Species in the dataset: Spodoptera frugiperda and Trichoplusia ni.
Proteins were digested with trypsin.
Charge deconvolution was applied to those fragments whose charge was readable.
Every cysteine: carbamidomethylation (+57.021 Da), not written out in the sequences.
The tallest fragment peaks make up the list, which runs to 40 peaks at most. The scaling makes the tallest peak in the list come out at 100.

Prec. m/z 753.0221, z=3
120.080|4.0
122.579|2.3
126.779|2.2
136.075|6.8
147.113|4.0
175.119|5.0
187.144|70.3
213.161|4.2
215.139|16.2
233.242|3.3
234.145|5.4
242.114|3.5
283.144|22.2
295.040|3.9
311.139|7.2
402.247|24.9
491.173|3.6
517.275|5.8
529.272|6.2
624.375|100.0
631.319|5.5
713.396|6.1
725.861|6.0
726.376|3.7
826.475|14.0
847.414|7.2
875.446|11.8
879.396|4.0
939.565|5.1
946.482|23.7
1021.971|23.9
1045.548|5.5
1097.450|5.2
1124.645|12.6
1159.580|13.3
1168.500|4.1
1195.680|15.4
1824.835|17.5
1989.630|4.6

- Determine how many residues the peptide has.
  Length: 22 residues.

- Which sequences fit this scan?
  - TISMMAGDGPHNVAMLNN(+0.98)GAVR (confident, 99%)

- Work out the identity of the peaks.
  175.12 = y1; 402.25 = y4; 517.28 = y5; 631.32 = y6; 875.45 = y8; 946.48 = y9; 1045.55 = y10; 1159.58 = y11; 725.86 = y14(2+); 847.41 = y17(2+); 1824.84 = y18; 1021.97 = y20(2+); 215.14 = b2; 187.14 = a2

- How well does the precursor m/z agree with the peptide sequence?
  Compared with the calculated m/z (753.0223), the error amounts to -0.2 ppm.

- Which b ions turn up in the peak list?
  b2.

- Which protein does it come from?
  Transmembrane GTPase Marf (LOC118267178, A0A9R0D1H1, Spodoptera frugiperda), residues 8 to 29 (other genes whose proteins hold it: 2).